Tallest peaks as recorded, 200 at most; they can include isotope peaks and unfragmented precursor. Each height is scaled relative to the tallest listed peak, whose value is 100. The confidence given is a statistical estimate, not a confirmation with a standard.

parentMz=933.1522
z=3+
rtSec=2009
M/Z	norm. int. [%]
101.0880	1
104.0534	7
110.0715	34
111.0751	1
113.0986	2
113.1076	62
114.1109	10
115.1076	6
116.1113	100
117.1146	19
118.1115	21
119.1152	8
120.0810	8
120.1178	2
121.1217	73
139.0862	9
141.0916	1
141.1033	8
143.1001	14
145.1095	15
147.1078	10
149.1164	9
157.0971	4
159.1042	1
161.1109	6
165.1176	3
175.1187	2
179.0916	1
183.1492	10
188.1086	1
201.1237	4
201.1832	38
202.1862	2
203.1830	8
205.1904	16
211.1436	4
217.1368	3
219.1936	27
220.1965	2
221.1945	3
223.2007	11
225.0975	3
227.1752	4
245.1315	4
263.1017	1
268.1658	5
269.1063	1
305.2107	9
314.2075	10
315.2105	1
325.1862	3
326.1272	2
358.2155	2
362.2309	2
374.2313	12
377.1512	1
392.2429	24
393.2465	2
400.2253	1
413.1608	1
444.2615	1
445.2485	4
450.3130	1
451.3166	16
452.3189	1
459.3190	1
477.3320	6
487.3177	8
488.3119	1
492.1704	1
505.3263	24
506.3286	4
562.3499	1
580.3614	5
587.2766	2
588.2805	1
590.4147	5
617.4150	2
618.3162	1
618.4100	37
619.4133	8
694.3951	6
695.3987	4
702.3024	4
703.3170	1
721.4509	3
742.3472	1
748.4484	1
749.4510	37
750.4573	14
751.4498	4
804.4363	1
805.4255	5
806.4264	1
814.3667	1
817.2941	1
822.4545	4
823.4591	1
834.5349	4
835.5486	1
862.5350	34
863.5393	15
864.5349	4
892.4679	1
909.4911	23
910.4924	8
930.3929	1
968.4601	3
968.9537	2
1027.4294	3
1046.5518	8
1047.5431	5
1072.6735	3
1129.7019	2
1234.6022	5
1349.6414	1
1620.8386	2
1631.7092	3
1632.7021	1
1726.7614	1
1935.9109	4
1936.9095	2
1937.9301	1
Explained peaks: 451.3166 -> y1; 580.3614 -> y2; 694.3951 -> y3; 822.4545 -> y4; 909.4911 -> y5; 1046.5518 -> y6; 1234.6022 -> y8; 1349.6414 -> y9; 1935.9109 -> y15; 968.4601 -> y15²⁺; 392.2429 -> b1; 505.3263 -> b2; 618.4100 -> b3; 749.4510 -> b4; 862.5350 -> b5; 1072.6735 -> b7; 1129.7019 -> b8; 1620.8386 -> b13; 562.3499 -> y2-H2O; 805.4255 -> y4-NH3; 892.4679 -> y5-NH3; 487.3177 -> b2-H2O; 477.3320 -> a2; 590.4147 -> a3; 721.4509 -> a4; 834.5349 -> a5; 183.1492 -> LP-CO internal; 211.1436 -> LP internal; 217.1368 -> IM-CO internal; 225.0975 -> HS internal; 227.1752 -> II internal; 245.1315 -> IM internal; 263.1017 -> FD internal; 268.1658 -> PIG internal; 269.1063 -> MH internal; 325.1862 -> PIGG internal; 326.1272 -> GMH internal; 358.2155 -> IIM internal; 413.1608 -> GMHS internal; 587.2766 -> PIGGFD internal; 104.0534 -> M immonium; 110.0715 -> H immonium; 305.2107 -> tag ion; 113.1076 -> reporter; 114.1109 -> reporter; 115.1076 -> reporter; 116.1113 -> reporter; 117.1146 -> reporter; 118.1115 -> reporter; 119.1152 -> reporter; 120.1178 -> reporter; 121.1217 -> reporter; 111.0751 -> H immonium isotope; 393.2465 -> b1 isotope; 452.3189 -> y1 isotope; 506.3286 -> b2 isotope; 588.2805 -> PIGGFD internal isotope; 619.4133 -> b3 isotope; 695.3987 -> y3 isotope; 750.4573 -> b4 isotope; 806.4264 -> y4-NH3 isotope; 823.4591 -> y4 isotope; 863.5393 -> b5 isotope; 864.5349 -> b5 2nd isotope; 910.4924 -> y5 isotope; 968.9537 -> y15²⁺ isotope; 1936.9095 -> y15 isotope
Assignment: [iTRAQ8plex]-SIIMLPIGGFDDGMHSQNEK[iTRAQ8plex]
Confidence: 99%
PTMs: an iTRAQ 8-plex tag on the N-terminus and an iTRAQ 8-plex tag on K20
Formula: C108[13C]14H197N31[15N]2O37S2
Precursor error: -1.9 ppm
Explained intensity: 73%
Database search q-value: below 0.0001
From protein: Carnosine dipeptidase 1 (A0A3Q1G7V7)
Observed mass: 2796.435 Da
Order taken from the database: P6-I7, G9-D11

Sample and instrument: Origin (species): Acanthochromis polyacanthus. Enzymatic digestion was performed using trypsin. Spectra from Q Exactive HF.